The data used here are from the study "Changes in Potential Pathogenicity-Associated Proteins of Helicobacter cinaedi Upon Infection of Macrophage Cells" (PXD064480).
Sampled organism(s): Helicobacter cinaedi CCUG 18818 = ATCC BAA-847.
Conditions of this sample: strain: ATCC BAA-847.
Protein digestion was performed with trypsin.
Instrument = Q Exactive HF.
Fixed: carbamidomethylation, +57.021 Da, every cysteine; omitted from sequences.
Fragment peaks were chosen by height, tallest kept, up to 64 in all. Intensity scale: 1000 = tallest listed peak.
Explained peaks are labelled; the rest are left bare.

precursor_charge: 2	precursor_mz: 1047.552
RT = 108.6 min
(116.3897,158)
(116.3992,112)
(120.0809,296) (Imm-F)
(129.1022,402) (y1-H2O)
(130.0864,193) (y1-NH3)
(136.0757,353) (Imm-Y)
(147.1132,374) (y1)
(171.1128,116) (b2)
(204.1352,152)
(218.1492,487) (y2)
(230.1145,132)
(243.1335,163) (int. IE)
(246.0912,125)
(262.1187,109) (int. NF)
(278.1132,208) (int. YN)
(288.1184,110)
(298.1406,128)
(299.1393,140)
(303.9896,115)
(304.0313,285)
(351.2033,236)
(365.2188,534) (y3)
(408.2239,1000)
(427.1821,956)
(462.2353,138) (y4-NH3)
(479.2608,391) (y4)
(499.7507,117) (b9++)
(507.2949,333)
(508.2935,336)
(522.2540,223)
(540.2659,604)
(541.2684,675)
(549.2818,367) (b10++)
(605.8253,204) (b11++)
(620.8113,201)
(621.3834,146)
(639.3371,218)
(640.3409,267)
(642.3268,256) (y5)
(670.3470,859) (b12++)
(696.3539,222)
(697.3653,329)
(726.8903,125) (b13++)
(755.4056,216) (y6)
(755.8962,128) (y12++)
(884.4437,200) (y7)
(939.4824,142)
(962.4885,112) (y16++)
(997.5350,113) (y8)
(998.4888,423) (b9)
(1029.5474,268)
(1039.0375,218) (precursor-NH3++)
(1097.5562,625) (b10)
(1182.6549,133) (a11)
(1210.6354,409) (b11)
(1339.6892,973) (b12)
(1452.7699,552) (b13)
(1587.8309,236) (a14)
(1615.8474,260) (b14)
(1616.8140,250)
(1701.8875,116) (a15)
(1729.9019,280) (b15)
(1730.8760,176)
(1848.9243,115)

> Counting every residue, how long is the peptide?
Number of residues: 18.

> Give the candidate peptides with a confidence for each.
VALGQDREEVIELYNFAK, confident

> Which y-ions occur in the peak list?
y1, y2, y3, y4, y5, y6, y7, y8, y12 and y16.

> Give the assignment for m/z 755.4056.
The m/z 755.4056 peak is y6, meaning the last 6 residues (LYNFAK), charge 1+.

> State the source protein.
Uncharacterized protein (HCBAA847_1442, A0AAI8MJK1), residues 605 to 622 (shared; other genes: 3).